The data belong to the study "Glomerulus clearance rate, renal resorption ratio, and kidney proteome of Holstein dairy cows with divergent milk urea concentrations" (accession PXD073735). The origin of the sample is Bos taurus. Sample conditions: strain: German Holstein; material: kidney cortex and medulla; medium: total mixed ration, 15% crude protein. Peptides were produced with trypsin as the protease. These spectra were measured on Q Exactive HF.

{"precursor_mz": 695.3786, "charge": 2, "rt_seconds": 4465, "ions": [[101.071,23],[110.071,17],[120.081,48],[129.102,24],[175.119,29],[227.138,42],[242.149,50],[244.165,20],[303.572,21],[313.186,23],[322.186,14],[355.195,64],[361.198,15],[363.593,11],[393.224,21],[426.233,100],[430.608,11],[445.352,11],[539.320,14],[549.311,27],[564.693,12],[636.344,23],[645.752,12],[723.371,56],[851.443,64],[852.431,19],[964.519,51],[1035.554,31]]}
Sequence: (ac)-ALQALQSSGVAFR 99%
Modifications: acetylation on the N-terminus | Chemical formula: C61H100N18O19 | Monoisotopic mass: 1388.7412 Da | Precursor error: +1.0 ppm | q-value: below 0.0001 | Protein match: Phosphatidate cytidylyltransferase, mitochondrial (TAMM41, Q32L81) | Protein's organism: Bos taurus | Order not fixed by the main ion series: A1-L2, G9-V10
Interpreted peaks: 101.071 [Q immonium], 120.081 [F immonium], 175.119 [y(1)], 227.138 [b(2)], 242.149 [int. LQ], 313.186 [int. LQA], 322.186 [y(2)], 355.195 [b(3)], 393.224 [y(3)], 426.233 [b(4)], 539.320 [b(5)], 549.311 [y(5)], 636.344 [y(6)], 723.371 [y(7)], 851.443 [y(8)], 964.519 [y(9)], 1035.554 [y(10)]